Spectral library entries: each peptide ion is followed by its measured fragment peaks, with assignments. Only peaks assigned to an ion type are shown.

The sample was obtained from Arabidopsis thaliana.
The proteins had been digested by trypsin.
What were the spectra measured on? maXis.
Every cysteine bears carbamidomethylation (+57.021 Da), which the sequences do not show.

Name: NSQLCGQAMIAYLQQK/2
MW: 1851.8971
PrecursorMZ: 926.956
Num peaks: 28
275.167 147 y2
312.130 111 b3-H2O
313.113 235 b3-NH3
330.140 748 b3
385.216 123 y3-H2O
386.203 125 y3-NH3
426.198 100 b4-NH3
443.224 534 b4
516.312 678 y4
586.225 106 b5-NH3
603.255 292 b5
679.377 892 y5
750.413 991 y6
771.315 174 b7-NH3
788.335 343 b7
841.364 120 b8-H2O
859.374 131 b8
863.496 607 y7
973.383 197 b9-NH3
990.406 184 b9
994.534 518 y8
1065.577 657 y9
1103.494 260 b10
1174.533 185 b11
1250.651 238 y11
1393.666 183 y12-NH3
1410.681 999 y12
1523.763 559 y13
How sure: 99%

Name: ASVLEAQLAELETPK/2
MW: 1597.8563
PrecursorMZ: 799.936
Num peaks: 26
240.134 254 b3-H2O
243.133 126 int LE
244.164 129 y2
258.146 259 b3
314.171 119 int LEA
343.233 180 a4
345.212 176 y3
371.226 251 b4
427.256 197 int LAEL
442.231 118 int LEAQ
472.277 129 a5
474.252 139 y4
482.259 342 b5-H2O
500.273 279 b5
571.306 144 b6
587.334 220 y5
681.360 110 b7-H2O
699.372 219 b7
716.380 354 y6
787.418 889 y7
812.444 181 b8
900.503 587 y8
1028.564 576 y9
1099.601 999 y10
1228.641 673 y11
1341.726 144 y12
How sure: 99%